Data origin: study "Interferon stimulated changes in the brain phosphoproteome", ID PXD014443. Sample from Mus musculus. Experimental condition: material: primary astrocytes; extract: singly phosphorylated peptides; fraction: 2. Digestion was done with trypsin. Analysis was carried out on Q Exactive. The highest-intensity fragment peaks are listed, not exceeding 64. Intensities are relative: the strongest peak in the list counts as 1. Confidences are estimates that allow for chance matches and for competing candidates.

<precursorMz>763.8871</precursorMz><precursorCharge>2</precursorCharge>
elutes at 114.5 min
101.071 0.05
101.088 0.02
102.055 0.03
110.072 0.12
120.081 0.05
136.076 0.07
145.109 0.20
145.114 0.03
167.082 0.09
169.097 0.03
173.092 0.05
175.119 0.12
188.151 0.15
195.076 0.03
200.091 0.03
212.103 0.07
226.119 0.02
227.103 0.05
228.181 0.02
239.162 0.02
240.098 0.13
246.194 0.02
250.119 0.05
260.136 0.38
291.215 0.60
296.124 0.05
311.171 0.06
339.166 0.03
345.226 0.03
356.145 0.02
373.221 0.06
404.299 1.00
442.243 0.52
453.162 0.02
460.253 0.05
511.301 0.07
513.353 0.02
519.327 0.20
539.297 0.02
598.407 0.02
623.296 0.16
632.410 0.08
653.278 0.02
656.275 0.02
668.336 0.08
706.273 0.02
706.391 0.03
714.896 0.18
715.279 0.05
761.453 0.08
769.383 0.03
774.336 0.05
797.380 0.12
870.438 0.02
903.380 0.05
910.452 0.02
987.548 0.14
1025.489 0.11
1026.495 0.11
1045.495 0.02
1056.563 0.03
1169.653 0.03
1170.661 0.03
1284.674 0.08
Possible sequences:
1. [iTRAQ4plex]-DIS[Phospho]PEEIDLK[iTRAQ4plex], probability 0.99
Molecular formula: C58[13C]6H108N13[15N]2O25P | Calculated monoisotopic mass: 1525.7520 Da | Precursor mass error: +5.0 ppm | Backbone bonds with an ion: 8 of 9 | Measured neutral mass: 1525.760 Da | Residues whose order the peaks leave open: P4-E5
Assignments: 102.055 imm. E, 145.109 intact tag, 227.103 PE internal, 260.136 b1, 291.215 y1, 345.226 a2, 356.145 PEE internal, 373.221 b2, 404.299 y2, 442.243 b3-H3PO4, 519.327 y3, 539.297 b4-H3PO4, 632.410 y4, 668.336 b5-H3PO4, 714.896 precursor-H3PO4^2+, 761.453 y5, 797.380 b6-H3PO4, 987.548 y7, 1025.489 b8-H3PO4, 1026.495 b8-H3PO4 M+1, 1056.563 y8-H3PO4, 1169.653 y9-H3PO4, 1170.661 y9-H3PO4 M+1